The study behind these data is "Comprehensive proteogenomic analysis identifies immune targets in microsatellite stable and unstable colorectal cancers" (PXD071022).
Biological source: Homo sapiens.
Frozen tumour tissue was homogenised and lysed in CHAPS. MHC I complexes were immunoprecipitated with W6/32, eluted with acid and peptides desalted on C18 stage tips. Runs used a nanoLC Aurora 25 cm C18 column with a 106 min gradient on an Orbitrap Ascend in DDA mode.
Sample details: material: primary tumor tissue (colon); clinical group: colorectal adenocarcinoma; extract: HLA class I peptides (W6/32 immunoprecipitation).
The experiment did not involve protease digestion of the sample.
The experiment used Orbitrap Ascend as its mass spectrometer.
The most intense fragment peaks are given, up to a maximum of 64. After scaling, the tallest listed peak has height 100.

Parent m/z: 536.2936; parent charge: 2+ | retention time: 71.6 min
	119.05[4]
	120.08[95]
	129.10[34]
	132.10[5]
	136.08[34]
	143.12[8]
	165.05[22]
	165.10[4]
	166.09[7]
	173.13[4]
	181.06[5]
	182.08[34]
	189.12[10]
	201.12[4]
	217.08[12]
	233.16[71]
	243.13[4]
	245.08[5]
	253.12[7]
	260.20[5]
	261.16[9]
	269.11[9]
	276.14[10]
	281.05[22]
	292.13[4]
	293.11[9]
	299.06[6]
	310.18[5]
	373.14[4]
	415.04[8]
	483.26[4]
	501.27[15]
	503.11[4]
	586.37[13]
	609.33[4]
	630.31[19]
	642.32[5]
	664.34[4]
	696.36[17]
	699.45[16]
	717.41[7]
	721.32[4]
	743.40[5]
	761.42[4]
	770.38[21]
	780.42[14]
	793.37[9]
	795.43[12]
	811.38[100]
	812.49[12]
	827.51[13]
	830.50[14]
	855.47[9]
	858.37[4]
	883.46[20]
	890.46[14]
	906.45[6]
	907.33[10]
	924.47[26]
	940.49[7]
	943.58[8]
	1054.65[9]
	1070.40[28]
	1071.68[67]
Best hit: DEQLRQIGL [strong]
Molecular formula: C45H78N14O16 | Monoisotopic mass: 1070.5720 Da | Matched intensity: 14% | From protein: RNA-binding protein FXR2 (FXR2, P51116) | Taxon: Homo sapiens | Measured neutral mass: 1070.573 Da
Fragment matches: y1 at 132.10; y2 at 189.12; y5 at 586.37; y6 at 699.45; y7 at 827.51; b2 at 245.08; b3 at 373.14; b5 at 642.32; b6 at 770.38; b7 at 883.46; b8 at 940.49; a2 at 217.08; a7 at 855.47
Probably mixed in: FLDSKGLEY [z=2] - y1 at 182.08; b2 at 261.16; y5 at 609.33; y6 at 696.36; b7 at 761.42; y7 at 811.38; b8 at 890.46; y8 at 924.47